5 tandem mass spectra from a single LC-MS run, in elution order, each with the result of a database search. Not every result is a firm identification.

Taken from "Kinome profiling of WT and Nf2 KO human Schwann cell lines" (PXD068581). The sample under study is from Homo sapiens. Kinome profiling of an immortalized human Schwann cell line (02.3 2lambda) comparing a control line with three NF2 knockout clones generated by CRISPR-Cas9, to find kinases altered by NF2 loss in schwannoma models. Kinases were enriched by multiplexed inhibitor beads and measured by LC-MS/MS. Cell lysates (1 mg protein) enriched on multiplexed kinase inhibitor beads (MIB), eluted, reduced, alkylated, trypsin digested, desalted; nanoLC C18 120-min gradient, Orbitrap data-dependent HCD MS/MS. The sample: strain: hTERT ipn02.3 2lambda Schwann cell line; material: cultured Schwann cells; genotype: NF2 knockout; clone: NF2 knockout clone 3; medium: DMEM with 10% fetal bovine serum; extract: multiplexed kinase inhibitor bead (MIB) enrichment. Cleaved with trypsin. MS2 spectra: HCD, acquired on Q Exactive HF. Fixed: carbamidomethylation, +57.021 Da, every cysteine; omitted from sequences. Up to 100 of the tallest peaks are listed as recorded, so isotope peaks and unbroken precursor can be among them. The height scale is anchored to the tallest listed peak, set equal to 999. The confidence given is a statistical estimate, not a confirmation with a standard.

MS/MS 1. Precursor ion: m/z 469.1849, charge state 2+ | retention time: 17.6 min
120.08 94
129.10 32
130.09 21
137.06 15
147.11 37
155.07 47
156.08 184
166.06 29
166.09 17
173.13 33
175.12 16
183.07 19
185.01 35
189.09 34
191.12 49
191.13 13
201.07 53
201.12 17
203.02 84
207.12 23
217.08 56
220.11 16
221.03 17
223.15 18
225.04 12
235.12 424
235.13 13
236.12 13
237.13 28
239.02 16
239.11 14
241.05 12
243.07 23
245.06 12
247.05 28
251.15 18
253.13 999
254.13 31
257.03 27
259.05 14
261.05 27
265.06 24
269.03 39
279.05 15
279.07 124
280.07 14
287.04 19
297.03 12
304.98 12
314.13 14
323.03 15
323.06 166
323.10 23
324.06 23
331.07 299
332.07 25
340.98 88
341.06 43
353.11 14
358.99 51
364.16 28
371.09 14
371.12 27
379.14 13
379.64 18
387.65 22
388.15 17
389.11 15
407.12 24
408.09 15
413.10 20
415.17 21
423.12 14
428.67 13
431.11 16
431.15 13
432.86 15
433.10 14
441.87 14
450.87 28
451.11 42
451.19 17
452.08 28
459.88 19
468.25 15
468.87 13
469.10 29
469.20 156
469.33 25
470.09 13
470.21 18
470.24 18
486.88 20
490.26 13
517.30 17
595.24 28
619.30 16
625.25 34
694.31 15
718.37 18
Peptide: none found

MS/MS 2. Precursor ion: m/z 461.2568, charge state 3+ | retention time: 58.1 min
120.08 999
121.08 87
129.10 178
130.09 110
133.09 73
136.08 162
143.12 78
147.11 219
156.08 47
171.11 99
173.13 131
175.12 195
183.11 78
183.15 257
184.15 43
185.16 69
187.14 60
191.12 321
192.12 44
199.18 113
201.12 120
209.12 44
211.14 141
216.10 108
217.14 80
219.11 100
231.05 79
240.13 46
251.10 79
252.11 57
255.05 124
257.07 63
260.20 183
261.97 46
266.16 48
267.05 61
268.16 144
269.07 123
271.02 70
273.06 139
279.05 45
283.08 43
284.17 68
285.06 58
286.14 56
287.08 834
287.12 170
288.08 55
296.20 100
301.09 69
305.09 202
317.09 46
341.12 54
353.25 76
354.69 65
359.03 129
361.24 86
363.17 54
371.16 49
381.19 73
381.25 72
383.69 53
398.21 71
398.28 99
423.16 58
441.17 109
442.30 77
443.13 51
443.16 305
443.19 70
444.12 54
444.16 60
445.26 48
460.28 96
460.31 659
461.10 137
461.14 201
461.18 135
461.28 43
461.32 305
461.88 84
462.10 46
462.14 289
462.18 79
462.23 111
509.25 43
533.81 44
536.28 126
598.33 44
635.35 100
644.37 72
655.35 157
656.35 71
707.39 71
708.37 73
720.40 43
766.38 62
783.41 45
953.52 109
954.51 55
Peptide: FAPLGLQGSINHK
Assignment confidence: almost certain, 99%
Mods: none
Precursor error: -2.0 ppm
Explained intensity: 26%
Cleavages seen: 9 of 12
Order not fixed by the main ion series: F1-A2, G5-L6, S9-I10
Labelled peaks:
immonium F: 120.08
immonium F 13C: 121.08
y_1-18: 129.10
y_1-17: 130.09
y_1: 147.11
a_2: 191.12
a_2 13C: 192.12
b_2: 219.11
y_2-18: 266.16
internal-PLG: 268.16
y_2: 284.17
y_3-17: 381.19
internal-PLGL: 381.25
y_7-17(2+): 383.69
y_3: 398.21
y_10(2+): 533.81
y_5: 598.33
y_6: 655.35
y_6 13C: 656.35
y_7-17: 766.38
y_7: 783.41
y_9: 953.52
y_9 13C: 954.51

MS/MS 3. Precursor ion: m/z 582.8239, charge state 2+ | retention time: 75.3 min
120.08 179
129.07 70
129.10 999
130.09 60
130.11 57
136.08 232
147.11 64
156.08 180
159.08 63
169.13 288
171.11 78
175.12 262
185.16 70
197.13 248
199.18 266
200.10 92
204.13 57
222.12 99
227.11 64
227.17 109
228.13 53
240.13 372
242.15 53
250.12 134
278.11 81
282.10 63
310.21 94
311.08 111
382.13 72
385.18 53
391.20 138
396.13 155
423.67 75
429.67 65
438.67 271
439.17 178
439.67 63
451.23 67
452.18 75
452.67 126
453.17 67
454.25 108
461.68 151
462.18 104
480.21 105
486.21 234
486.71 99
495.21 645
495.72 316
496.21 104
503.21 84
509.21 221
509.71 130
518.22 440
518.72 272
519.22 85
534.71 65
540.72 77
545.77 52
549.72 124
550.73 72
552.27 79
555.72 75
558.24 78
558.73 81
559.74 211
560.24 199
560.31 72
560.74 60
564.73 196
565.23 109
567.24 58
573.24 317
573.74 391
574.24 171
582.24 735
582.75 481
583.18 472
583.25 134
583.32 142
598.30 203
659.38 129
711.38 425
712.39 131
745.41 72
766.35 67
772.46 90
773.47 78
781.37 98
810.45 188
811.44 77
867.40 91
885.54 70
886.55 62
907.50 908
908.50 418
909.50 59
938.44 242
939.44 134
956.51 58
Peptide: EKPVLFFER
Assignment confidence: almost certain, 99%
Mods: none
Precursor error: -0.6 ppm
Explained intensity: 20%
Cleavages seen: 6 of 8
Order not fixed by the main ion series: E1-K2, F7-E8
Labelled peaks:
immonium F: 120.08
y_1: 175.12
b_2-18: 240.13
internal-PVL: 310.21
y_3: 451.23
y_7(2+): 454.25
y_4: 598.30
y_5: 711.38
y_5 13C: 712.39
y_6: 810.45
y_7: 907.50
y_7 13C: 908.50

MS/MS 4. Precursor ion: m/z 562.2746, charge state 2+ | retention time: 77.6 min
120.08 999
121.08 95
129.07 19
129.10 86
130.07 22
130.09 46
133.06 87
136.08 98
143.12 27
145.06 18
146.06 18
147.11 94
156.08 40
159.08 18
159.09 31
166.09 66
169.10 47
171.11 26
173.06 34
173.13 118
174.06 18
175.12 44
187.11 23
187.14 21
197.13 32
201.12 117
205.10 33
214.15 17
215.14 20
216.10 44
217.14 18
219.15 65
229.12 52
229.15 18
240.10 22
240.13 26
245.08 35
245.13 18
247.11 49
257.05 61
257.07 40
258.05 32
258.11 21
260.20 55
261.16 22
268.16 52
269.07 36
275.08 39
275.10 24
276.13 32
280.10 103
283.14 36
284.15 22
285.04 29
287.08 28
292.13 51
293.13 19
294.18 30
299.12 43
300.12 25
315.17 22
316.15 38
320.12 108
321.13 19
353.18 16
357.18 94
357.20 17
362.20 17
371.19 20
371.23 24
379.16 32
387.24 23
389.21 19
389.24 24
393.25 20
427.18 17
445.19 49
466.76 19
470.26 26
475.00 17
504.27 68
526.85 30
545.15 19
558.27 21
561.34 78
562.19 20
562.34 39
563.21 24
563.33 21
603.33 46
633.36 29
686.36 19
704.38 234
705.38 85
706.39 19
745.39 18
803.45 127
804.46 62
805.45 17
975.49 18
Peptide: VEQLFQVM(ox)N
Assignment confidence: more likely than not, 70%
Labelled peaks:
immonium F: 120.08
immonium F 13C: 121.08
y_1: 133.06
a_2: 201.12
y_2-64: 216.10
b_2: 229.12
y_2: 280.10
y_3-64: 315.17
internal-EQL-18: 353.18
b_3: 357.18
internal-EQL: 371.19
y_3: 379.16
internal-QLF: 389.21
b_4: 470.26
b_6: 745.39

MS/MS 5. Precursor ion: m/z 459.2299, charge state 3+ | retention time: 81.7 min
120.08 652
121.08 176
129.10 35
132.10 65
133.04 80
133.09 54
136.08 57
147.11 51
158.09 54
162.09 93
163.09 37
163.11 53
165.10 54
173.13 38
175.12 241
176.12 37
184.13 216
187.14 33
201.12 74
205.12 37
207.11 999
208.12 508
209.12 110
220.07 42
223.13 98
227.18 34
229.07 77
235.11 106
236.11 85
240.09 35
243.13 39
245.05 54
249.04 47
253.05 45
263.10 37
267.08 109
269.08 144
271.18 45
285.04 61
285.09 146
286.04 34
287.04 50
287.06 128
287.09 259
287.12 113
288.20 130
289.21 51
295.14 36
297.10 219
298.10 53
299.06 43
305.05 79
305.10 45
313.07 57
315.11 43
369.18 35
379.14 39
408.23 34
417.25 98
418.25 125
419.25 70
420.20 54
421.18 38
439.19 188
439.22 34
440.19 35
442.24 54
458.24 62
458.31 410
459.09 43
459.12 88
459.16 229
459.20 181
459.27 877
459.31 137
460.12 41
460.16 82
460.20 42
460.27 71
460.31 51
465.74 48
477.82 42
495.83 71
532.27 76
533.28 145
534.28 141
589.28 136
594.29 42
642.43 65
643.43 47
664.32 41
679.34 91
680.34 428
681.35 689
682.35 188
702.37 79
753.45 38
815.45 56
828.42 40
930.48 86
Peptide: CSVVDLINHYR
Assignment confidence: highly likely, 90%
Mods: only the fixed ones
Precursor error: -2.6 ppm
Explained intensity: 8%
Cleavages seen: 5 of 10
Order not fixed by the main ion series: C1-V4, N8-Y10
Labelled peaks:
a_1: 133.04
immonium Y: 136.08
y_1-17: 158.09
y_1: 175.12
y_1 13C: 176.12
a_2: 220.07
y_4(2+): 295.14
y_6(2+): 408.23
y_7(2+): 465.74
y_4: 589.28
y_5: 702.37
y_6: 815.45
y_7: 930.48